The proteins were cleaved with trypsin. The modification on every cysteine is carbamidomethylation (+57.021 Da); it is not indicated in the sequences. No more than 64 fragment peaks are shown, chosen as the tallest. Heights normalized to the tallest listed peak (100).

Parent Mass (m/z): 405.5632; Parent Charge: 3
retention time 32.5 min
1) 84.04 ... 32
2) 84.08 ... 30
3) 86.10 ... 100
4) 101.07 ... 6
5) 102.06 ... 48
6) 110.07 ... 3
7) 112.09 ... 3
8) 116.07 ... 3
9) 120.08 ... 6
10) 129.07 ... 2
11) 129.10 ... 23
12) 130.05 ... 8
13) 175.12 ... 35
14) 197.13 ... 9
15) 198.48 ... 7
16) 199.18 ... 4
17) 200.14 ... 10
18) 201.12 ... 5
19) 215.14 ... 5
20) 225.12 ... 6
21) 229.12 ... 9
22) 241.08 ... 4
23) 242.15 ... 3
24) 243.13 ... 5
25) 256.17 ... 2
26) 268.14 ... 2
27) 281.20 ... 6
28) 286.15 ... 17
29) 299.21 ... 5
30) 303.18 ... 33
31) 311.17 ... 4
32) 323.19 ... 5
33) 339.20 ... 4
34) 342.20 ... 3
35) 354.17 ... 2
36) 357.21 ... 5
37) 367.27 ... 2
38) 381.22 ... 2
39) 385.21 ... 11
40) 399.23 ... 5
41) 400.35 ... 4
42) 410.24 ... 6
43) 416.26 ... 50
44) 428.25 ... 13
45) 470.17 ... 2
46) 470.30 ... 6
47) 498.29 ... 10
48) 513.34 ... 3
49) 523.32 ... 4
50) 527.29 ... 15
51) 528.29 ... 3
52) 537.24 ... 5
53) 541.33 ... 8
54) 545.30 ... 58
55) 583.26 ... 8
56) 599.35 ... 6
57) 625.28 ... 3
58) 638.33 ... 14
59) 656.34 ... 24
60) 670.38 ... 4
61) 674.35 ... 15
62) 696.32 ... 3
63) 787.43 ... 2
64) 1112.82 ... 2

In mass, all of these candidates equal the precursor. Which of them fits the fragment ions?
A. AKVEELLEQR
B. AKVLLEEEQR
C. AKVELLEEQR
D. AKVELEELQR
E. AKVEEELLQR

D.

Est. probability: 0.99
Labelled peaks: 86.10 = immonium L/I, 545.30 = y4, 416.26 = y3, 102.06 = immonium E, 175.12 = y1, 303.18 = y2, 84.04 = immonium E-H2O, 84.08 = immonium K-NH3, 656.34 = y5-H2O, 286.15 = y2-NH3, 527.29 = y4-H2O, 674.35 = y5, 428.25 = b4, 200.14 = b2, 229.12 = internal-VE, 541.33 = b5, 281.20 = b3-H2O, 410.24 = b4-H2O, 225.12 = internal-EL-H2O, 101.07 = immonium Q, 470.30 = internal-KVEL, 243.13 = internal-EL, 399.23 = y3-NH3, 299.21 = b3, 215.14 = internal-EL-CO, 357.21 = internal-KVE, 201.12 = internal-VE-CO, 523.32 = b5-H2O, 670.38 = b6, 339.20 = internal-KVE-H2O, 242.15 = internal-LQ, 513.34 = a5, 342.20 = internal-VEL, 112.09 = immonium R-NH3, 787.43 = y6